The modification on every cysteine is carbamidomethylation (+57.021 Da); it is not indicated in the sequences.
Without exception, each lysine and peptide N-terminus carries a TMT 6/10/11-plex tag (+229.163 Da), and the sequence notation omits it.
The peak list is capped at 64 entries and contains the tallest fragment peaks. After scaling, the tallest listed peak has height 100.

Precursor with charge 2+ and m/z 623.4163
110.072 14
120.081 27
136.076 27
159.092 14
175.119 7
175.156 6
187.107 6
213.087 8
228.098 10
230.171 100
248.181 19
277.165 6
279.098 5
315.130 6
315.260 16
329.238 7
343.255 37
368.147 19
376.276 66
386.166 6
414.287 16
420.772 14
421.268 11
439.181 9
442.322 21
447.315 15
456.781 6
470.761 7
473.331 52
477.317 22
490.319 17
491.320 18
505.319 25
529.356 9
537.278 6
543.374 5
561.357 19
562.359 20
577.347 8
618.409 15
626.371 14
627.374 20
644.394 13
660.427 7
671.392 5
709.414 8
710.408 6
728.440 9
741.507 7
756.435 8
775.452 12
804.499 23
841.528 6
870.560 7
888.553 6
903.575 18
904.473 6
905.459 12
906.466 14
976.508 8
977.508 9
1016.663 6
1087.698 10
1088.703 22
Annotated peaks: y1 +K = 376.276, y2 +E = 505.319, y3 +L = 618.409, y5 +SV = 804.499, y6 +V = 903.575, b1 +L = 343.255, b2 +V = 442.322, b3 +S = 529.356, b5 +VL = 741.507, b6 +E = 870.560, a1 = 315.260, tag ion = 230.171
Top candidate: LVSVLEK
Certainty: 0.98
Mods: only the fixed ones
Chemical formula: C52[13C]8H106N10[15N]2O15
Error: +5.7 ppm
Share of listed intensity explained: 35%
Bonds covered: 6 of 6
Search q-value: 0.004

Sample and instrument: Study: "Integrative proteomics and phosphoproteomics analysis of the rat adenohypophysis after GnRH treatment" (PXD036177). Organism: Rattus norvegicus. Sample details: material: adenohypophysis; multiplexed conditions: negative control and GnRH (gonadorelin) treated. Proteolysis: trypsin. MS instrument: Q Exactive HF | fragmentation: HCD.